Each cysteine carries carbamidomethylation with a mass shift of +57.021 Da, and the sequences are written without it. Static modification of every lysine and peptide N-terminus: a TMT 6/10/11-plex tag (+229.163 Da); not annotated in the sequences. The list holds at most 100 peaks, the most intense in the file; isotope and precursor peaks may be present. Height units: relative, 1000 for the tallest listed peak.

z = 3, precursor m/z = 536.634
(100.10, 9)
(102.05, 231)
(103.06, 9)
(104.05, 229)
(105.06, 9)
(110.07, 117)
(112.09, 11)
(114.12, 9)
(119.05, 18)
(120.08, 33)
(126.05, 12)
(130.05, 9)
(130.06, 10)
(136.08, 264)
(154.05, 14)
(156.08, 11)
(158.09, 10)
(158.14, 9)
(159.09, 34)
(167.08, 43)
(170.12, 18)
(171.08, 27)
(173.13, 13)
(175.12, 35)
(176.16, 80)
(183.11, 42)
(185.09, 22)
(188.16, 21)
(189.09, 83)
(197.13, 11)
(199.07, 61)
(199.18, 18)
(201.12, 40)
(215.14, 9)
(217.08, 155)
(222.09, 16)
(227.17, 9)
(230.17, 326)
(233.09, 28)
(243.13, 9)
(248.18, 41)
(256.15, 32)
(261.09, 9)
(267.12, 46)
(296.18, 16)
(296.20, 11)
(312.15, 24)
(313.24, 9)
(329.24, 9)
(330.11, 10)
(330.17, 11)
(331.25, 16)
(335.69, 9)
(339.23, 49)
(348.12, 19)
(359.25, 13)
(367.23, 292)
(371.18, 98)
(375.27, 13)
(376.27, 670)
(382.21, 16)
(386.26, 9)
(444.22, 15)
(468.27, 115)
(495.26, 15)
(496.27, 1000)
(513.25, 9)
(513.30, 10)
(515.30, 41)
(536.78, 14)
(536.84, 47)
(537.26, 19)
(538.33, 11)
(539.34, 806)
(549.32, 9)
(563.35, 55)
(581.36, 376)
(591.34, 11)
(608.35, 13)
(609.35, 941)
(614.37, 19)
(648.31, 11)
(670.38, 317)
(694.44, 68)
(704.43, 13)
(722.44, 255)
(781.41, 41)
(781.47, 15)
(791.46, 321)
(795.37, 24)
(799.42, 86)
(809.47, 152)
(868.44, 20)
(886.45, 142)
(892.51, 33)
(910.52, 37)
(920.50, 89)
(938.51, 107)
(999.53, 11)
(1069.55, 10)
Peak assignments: y1 +K (376.27), y2 +Y (539.34), y3 +M (670.38), y3++ (335.69), y4 +E (799.42), y5 +S (886.45), y6 +L (999.53), b1 +H (367.23), b2 +E (496.27), b3 +L (609.35), b4 +L (722.44), b5 +S (809.47), b6 +E (938.51), b7 +M (1069.55), y1-NH3 (359.25), y4-H2O (781.41), y5-H2O (868.44), b3-H2O (591.34), b3-H2O++ (296.18), b4-H2O (704.43), b5-H2O (791.46), b6-H2O (920.50), a1 (339.23), a2 (468.27), a3 (581.36), a4 (694.44), a5 (781.47), a6 (910.52), internal-LS-CO (173.13), internal-LS-H2O (183.11), internal-SE-CO (189.09), internal-SE-H2O (199.07), internal-LL-CO (199.18), internal-LS (201.12), internal-EL-CO (215.14), internal-SE (217.08), internal-LL (227.17), internal-EM-CO (233.09), internal-EL (243.13), internal-EM (261.09), internal-LSE-H2O (312.15), internal-SEM-H2O (330.11), internal-LSE (330.17), internal-SEM (348.12), imm(E) (102.05), imm(M) (104.05), imm(H) (110.07), imm(Y) (136.08), tag ion (230.17), imm(E) isotope (103.06), imm(M) isotope (105.06)
Candidates: {"HELLSEMYK": "99%"}
PTMs: only the fixed ones | Molecular formula: C67[13C]8H120N14[15N]2O20S | Calculated mass: 1606.8795 Da | Explained intensity: 87% | Bonds covered: 8 of 8 | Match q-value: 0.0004 | From protein: Cullin-associated NEDD8-dissociated protein 1 (NEMVEDRAFT_v1g128552, A7SR99) | Position in protein: 367-375 | Taxon: Nematostella vectensis | Precursor neutral mass: 1606.880 Da | Residues the ladder does not order: none

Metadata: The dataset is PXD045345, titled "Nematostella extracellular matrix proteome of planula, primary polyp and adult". The sample derives from Nematostella vectensis. Conditions of this sample: material: decellularized mesoglea (extracellular matrix). Enzymatic digestion was performed using trypsin. MS used: Q Exactive.